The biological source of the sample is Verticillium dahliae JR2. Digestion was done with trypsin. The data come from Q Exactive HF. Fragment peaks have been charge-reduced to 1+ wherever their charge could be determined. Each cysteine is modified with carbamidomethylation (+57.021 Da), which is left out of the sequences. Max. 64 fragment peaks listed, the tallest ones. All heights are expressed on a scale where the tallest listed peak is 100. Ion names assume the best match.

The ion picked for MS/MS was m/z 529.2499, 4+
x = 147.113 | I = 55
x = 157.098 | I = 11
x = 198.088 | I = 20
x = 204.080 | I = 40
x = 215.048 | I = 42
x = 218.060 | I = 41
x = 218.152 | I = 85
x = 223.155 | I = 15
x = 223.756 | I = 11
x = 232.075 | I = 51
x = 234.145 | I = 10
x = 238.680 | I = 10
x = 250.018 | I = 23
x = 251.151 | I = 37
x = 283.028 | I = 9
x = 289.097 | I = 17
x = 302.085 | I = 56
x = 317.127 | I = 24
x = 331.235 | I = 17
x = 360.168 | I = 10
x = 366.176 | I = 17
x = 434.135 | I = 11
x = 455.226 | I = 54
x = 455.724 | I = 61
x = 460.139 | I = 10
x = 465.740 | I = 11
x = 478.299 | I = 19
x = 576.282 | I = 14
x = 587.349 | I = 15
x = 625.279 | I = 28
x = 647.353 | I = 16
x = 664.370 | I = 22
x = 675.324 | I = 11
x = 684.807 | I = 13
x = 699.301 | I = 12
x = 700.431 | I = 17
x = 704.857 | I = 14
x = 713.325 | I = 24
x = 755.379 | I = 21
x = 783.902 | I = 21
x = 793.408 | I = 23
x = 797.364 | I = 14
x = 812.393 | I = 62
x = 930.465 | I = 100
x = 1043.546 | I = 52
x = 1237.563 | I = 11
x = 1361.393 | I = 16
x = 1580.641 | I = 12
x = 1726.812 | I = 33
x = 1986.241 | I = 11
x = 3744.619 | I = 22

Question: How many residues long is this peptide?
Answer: Peptide length = 19 residues.

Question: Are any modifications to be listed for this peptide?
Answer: No.

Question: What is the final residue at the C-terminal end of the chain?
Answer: That is lysine (K).

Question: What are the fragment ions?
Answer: y1 = 147.113, y2 = 218.152, y3 = 331.235, y4 = 478.299, y6 = 664.370, y7 = 793.408, y8 = 930.465, y8++ = 465.740, y9 = 1043.546, y11++ = 647.353, y12++ = 704.857, y13++ = 755.379, y14++ = 783.902, y15 = 1726.812, y15+++ = 576.282, b2 = 232.075, b3 = 289.097, a2 = 204.080, internal GV = 157.098, internal CG = 218.060, internal LH-CO = 223.155, internal LH = 251.151, internal CGV = 317.127, internal DLH = 366.176, internal CGTD = 434.135

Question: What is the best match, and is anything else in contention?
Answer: ACGVCGTDLHIHEGEFIAK
Chance of being right: 0.99